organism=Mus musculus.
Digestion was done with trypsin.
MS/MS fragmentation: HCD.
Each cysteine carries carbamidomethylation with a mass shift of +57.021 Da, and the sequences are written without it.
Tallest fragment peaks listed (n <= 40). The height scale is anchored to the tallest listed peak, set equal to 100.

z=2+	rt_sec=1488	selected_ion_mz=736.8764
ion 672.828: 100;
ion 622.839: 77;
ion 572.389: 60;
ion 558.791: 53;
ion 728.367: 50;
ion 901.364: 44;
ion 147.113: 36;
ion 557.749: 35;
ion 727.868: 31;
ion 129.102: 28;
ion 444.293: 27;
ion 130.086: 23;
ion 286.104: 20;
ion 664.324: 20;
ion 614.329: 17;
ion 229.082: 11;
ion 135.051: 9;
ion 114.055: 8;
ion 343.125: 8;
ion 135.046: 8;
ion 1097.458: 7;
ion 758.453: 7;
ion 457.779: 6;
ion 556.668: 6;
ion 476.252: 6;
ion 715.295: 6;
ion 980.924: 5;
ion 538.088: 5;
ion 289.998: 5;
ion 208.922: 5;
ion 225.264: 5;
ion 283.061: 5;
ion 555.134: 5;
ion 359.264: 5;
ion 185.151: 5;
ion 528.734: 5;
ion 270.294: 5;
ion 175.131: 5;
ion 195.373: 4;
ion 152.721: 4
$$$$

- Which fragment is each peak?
  y1: 147.113
y3: 359.264
y5: 572.389
y7: 758.453
y8²⁺: 457.779
y12²⁺: 622.839
b1: 114.055
b2: 229.082
b3: 286.104
b4: 343.125
b7: 715.295
b9: 901.364
b11²⁺: 557.749
y1-H2O: 129.102
y1-NH3: 130.086
y12-NH3²⁺: 614.329
b11-NH3: 1097.458
parent-H2O²⁺: 727.868
parent-NH3²⁺: 728.367

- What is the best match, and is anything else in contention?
  #1 [Acetyl]-ADGGSERADGRIVK | 0.99

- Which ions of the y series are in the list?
  y1, y3, y5, y7, y8 and y12.

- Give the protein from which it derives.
  26S proteasome non-ATPase regulatory subunit 12 (Psmd12, Q9D8W5), residues 2 to 15.